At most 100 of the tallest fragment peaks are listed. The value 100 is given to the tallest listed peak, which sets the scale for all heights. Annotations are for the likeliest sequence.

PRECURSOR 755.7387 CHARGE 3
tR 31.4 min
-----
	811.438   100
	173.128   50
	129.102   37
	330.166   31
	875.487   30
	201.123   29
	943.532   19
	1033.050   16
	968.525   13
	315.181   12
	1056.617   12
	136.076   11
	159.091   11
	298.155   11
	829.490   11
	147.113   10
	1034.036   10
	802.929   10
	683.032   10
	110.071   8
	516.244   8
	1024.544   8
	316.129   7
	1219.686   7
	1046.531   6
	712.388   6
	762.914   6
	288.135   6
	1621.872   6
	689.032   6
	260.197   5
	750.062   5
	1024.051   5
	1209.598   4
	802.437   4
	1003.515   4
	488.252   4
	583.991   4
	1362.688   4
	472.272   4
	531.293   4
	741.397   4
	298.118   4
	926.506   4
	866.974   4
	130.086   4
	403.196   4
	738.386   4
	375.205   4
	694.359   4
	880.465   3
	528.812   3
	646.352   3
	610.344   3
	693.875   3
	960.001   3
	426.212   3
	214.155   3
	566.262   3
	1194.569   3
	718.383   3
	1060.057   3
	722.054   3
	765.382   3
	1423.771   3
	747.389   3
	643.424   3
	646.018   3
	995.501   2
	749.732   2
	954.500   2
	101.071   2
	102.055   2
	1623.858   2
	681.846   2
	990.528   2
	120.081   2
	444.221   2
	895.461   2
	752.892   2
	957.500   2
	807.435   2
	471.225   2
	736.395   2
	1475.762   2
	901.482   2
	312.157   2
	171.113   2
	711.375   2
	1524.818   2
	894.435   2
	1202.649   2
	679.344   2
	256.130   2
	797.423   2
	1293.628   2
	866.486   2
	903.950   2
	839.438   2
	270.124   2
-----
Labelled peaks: y_14++ (811.44) | a_2+ (173.13) | y_1-H2O+ (129.10) | b_3+ (330.17) | y_15++ (875.49) | b_2+ (201.12) | y_8+ (943.53) | y_17++ (1033.05) | y_16++ (968.53) | internal-WK (315.18) | y_9+ (1056.62) | imm Y (136.08) | imm W (159.09) | y_7+ (829.49) | y_1+ (147.11) | y_14-NH3++ (802.93) | b_4+ (516.24) | y_17-NH3++ (1024.54) | internal-EW (316.13) | y_10+ (1219.69) | b_9+ (1046.53) | y_12++ (712.39) | y_13++ (762.91) | internal-EW-CO (288.14) | y_14+ (1621.87) | y_17+++ (689.03) | y_2+ (260.20) | precursor-NH3+++ (750.06) | y_17-H2O++ (1024.05) | b_10+ (1209.60) | y_14-H2O++ (802.44) | b_17++ (1003.52) | a_4+ (488.25) | y_8++ (472.27) | b_6+ (741.40) | internal-EW-H2O (298.12) | y_8-NH3+ (926.51) | y_15-NH3++ (866.97) | y_1-NH3+ (130.09) | internal-PTGF (403.20) | y_9++ (528.81) | y_16+++ isotope (646.35) | y_10++ (610.34) | internal-EWK-H2O (426.21) | internal-PTGFY (566.26) | b_18++ (1060.06) | y_18+++ (722.05) | y_12+ (1423.77) | y_5+ (643.42) | y_16+++ (646.02) | precursor-H2O+++ (749.73) | imm Q (101.07) | imm E (102.06) | imm F (120.08) | internal-EWK (444.22) | b_3-H2O+ (312.16) | y_13+ (1524.82) | y_10-NH3+ (1202.65) | internal-PTGFYL (679.34) | internal-PTG (256.13) | y_15-H2O++ (866.49)
Suggested sequence: TVEWKPTGFYLNGERVQLK
Estimated confidence: 99%
PTMs: none | Monoisotopic mass: 2264.1954 Da | Precursor error: -0.5 ppm | Matched intensity: 82% | Backbone bonds with an ion: 14 of 18 | Protein match: Glycoside hydrolase family 2 sugar binding (Amuc_0290, B2UMS6) | Order not fixed by the main ion series: G8-F9, G13-E14, R15-Q17

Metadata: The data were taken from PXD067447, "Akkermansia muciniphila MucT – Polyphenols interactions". The specimen is from Akkermansia muciniphila ATCC BAA-835. Conditions of this sample: strain: MucT (ATCC BAA-835); material: cells; medium: basal medium; treatment: vehicle control; time: 21 h. Proteins were proteolysed with trypsin. Fragmentation was carried out by HCD, with Orbitrap Exploris 480 as the instrument.